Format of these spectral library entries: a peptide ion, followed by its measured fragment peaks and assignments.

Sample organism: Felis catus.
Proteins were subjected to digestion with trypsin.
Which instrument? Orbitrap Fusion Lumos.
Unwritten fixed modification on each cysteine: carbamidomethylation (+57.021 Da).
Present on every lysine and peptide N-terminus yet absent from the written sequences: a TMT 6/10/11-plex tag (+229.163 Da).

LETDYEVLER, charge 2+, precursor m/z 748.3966
110.070 26
120.294 6
122.438 6
136.075 20 Imm-Y
139.303 8
148.134 7
152.371 8
175.118 38 y1
209.159 9
228.276 10
230.169 100 tag ion
248.179 15
287.133 12 y2-NH3
343.253 11 b1
376.273 35
376.626 11
472.294 13 b2
516.311 18 y4
531.329 16
547.382 11
573.341 12 b3
585.795 10
612.384 12
630.402 22
688.365 42 b4
716.910 31
724.221 11
808.415 16 y6
809.413 38
959.002 14
980.467 31 b6
981.469 48
1009.960 14
1066.029 12
1080.537 16
1154.529 16
1229.028 11
1338.632 23
1339.660 25
1342.656 20
ID confidence: very strong, 99%

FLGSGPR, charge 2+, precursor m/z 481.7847
110.071 100
112.087 9 Imm-R-NH3
115.086 5
120.080 7 Imm-F
136.075 5
140.081 6
158.092 11 y1-NH3
175.118 25 y1
212.139 7
230.170 85 tag ion
255.144 37 y2-NH3
272.171 5 y2
278.157 7
292.155 19
308.685 6
312.166 19 y3-NH3
315.258 11
319.676 12
320.666 6
333.673 22
342.679 17
343.253 23
349.243 13 a1
376.218 13
376.275 32
377.238 28 b1
380.240 5
394.699 10
412.275 15
446.244 14
456.219 6 y5-NH3
460.772 11
462.326 5 a2
466.778 8
472.778 16 parent-H2O²⁺
473.245 15 y5
490.321 18 b2
491.301 19
513.322 13
541.317 52
547.343 26 b3
574.265 6
575.268 7
583.302 9
586.328 29 y6
606.379 14 a4
616.364 8 b4-H2O
626.406 8
634.374 40 b4
651.331 35
654.400 24
661.298 8
662.300 11
663.400 9 a5
673.385 14 b5-H2O
691.395 74 b5
733.396 29
787.410 7
788.408 8
789.400 6
790.418 5
804.433 61
805.435 87
808.440 64
ID confidence: very strong, 99%

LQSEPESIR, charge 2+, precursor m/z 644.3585
110.071 10
135.691 4
138.054 14
144.065 9
145.056 5
149.336 5
152.475 5
153.499 5
158.092 12 y1-NH3
175.118 46 y1
186.075 11
186.151 7
186.562 5
196.902 5
199.545 6
204.086 7
211.702 5
222.697 5
230.169 62 tag ion
248.180 12
262.587 6
288.202 8 y2
315.257 12 a1
321.401 6
322.185 13
331.217 7
331.974 6
343.253 23 b1
375.234 19 y3
376.273 12
444.298 7
471.310 15 b2
476.235 8
481.267 12
487.437 6
558.343 11 b3
571.977 7
584.303 11 y5-NH3
590.324 22
601.327 46 y5
612.358 7
635.349 21 parent-H2O²⁺
635.843 11 parent-NH3²⁺
659.390 15 a4
687.384 59 b4
704.879 9
705.390 10
774.931 10
783.443 100
813.454 14
817.397 14 y7
844.425 13
845.931 7
913.478 23 b6
945.460 19 y8
966.479 8
982.505 9 b7-H2O
1000.503 18 b7
1058.542 21
1113.562 10
1129.577 29
1130.575 55
1132.586 37
1134.570 7
ID confidence: very strong, 99%

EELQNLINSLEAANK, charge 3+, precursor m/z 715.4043
120.080 4
173.128 6 int(SL-CO)
178.237 8
200.139 3 int(NL-CO)
201.123 5 int(SL)
202.082 8 int(NS)
226.082 4
228.134 4 int(NL)
230.170 34 tag ion
243.134 4 int(EL)
268.165 4
270.144 3
297.155 5 int(INS-H2O)
298.139 3
315.166 8 int(INS)
315.260 4
343.254 12
365.202 9
376.275 37 y1
422.224 26
444.207 3 int(NSLE)
444.301 4
464.767 3
473.292 6 y2-NH3
478.766 18
488.255 21 b2
489.359 7
490.318 41 y2
515.301 3
515.339 9
535.308 5
544.330 4 y3-NH3
561.355 43 y3
586.375 29
601.339 26 b3
615.363 3 y4-NH3
626.840 7
632.392 51 y4
635.844 15
644.364 13
687.422 29
701.400 3 a4
729.397 39 b4
743.424 8 y5-H2O
744.413 4 y5-NH3
756.376 3
761.435 46 y5
763.421 3
786.455 4
815.444 5 a5
843.439 100 b5
855.444 6
874.518 10 y6
928.527 9 a6
933.525 3
956.523 70 b6
961.551 7 y7
1057.578 3 y8-H2O
1058.568 4 y8-NH3
1069.605 24 b7
1075.592 21 y8
1183.648 6 b8
1252.667 5 b9-H2O
1270.688 3 b9
ID confidence: very strong, 99%

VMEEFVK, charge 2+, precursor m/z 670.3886
101.070 5
102.054 8 Imm-E
110.070 24
115.086 5
120.080 14 Imm-F
136.075 14
144.824 5
158.199 5
175.118 16
178.239 12
181.097 6
199.106 7
201.122 8
212.101 8
225.419 6
230.169 100 tag ion
243.268 7
248.179 19
273.656 8
301.242 32 a1
318.106 19
329.236 43 b1
338.321 6
356.807 8
362.541 7
370.101 12
375.271 7
376.273 91 y1
377.239 7
386.142 8
415.235 8
460.275 16 b2
462.747 8
473.325 30
475.341 24 y2
487.269 16
489.354 10
501.016 7
529.365 9
539.336 17
589.319 14 b3
601.670 9
606.376 9
622.407 18 y3
638.356 14
644.369 7
687.420 10
690.364 8 a4
718.359 27 b4
749.471 28
751.450 16 y4
796.335 7
823.433 8
825.311 7
865.424 28 b5
880.494 14 y5
913.421 11
964.491 20 b6
1011.530 54 y6
1110.597 20
1160.305 8
1181.635 34
1182.635 37
1184.642 77
ID confidence: very strong, 99%

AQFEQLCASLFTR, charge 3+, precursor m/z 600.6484
101.071 7 Imm-Q
102.055 5 Imm-E
110.071 6
120.080 12 Imm-F
133.043 4 Imm-C(cam)
136.075 100
159.091 3
175.118 8 y1
178.241 4
213.086 10
230.170 21 tag ion
270.108 6
287.134 4
301.207 4 b1
329.238 5
343.253 4
345.196 3
357.702 3
358.228 5
371.699 23
376.275 10
380.704 5
386.214 4
429.265 13 b2
433.295 3
439.232 4
442.322 4
453.231 3
459.277 4
471.313 3
473.326 3
487.270 25
487.307 8
515.300 3
536.318 4 y4
546.271 11
548.337 3 a3
571.364 10
572.360 15
576.333 10 b3
615.366 4
623.349 8 y5
631.359 6
659.355 18
694.386 13 y6
699.421 24
705.374 16 b4
716.374 5
732.407 4
742.391 48
760.401 61
812.506 10
833.432 15 b5
854.416 18 y7
879.436 4
895.467 12
905.453 14
913.555 6
923.464 57
946.515 3 b6
967.498 7 y8
970.584 3
1008.553 4
1036.547 12
ID confidence: very strong, 99%